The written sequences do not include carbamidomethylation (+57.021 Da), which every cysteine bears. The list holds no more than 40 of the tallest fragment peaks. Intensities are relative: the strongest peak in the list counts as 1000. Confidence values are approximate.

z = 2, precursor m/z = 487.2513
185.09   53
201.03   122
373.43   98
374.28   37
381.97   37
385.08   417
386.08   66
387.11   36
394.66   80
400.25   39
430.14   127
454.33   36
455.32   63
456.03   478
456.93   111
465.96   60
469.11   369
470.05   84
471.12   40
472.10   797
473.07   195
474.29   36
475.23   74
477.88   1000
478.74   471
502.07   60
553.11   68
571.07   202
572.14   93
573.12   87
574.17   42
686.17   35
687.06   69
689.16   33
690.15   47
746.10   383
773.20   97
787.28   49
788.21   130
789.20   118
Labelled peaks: 477.88 [precursor-H2O^2], 472.10 [y4], 385.08 [y3], 571.07 [y5 or b6-H2O], 473.07 [y4 M+1], 201.03 [b2], 773.20 [y7], 553.11 [y5-H2O], 386.08 [y3 M+1], 502.07 [b5]
Proposed sequence: EASDVSPLR
Match confidence: near certain
Close rivals: nothing close
PTMs: none; Elemental formula: C40H68N12O16; Precursor error: +0.4 ppm; Organism: Ceratopteris richardii; Neutral mass: 972.488 Da

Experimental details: The sample is from Ceratopteris richardii. Recorded for this sample: run type: fraction series; material: frond extract; extract: native extract, size exclusion chromatography. Digestion enzyme: trypsin. Data were collected on Orbitrap Fusion. Fragment m/z values are accurate only to about 0.5.